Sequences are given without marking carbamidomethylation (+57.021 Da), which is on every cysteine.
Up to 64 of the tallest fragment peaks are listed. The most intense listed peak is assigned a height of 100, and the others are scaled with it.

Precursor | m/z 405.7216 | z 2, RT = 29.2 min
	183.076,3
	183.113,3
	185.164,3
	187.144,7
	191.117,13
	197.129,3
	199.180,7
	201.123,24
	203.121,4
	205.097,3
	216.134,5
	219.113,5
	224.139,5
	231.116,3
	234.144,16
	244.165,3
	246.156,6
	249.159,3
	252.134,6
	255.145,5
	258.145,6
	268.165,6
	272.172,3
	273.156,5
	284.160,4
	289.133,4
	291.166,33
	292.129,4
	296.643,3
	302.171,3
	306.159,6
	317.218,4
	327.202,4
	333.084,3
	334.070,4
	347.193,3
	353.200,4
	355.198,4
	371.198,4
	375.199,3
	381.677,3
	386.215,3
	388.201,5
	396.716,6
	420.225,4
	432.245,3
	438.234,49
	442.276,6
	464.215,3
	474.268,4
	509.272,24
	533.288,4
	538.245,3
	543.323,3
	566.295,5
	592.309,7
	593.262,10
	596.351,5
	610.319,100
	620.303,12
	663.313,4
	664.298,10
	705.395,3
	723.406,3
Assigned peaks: 183.113 = b2-H2O, 191.117 = int. AF-CO, 201.123 = b2, 205.097 = int. FG, 216.134 = y2-H2O, 219.113 = int. AF, 234.144 = y2, 273.156 = y3-H2O, 284.160 = b3-H2O, 291.166 = y3, 292.129 = int. FGS, 302.171 = b3, 353.200 = y7-H2O++, 355.198 = b4-H2O, 396.716 = prec-H2O++, 420.225 = y4-H2O, 438.234 = y4, 509.272 = y5, 592.309 = y6-H2O, 610.319 = y6, 705.395 = y7-H2O, 723.406 = y7
Possible peptides:
  SLTAFGSK, confident, 99%
Modifications: none
Molecular formula: C36H59N9O12
Calculated monoisotopic mass: 809.4283 Da
Cleavages seen: 6 of 7
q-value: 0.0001
Taxon: Chaetomium thermophilum
Measured neutral mass: 809.429 Da
Residues whose order the peaks leave open: S7-K8

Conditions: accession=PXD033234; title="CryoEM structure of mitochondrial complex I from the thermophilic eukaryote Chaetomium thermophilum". Biological source: Thermochaetoides thermophila. The sample: material: purified mitochondrial complex I. Protease: trypsin. For these measurements the instrument was Orbitrap Fusion Lumos and fragmentation was done by HCD.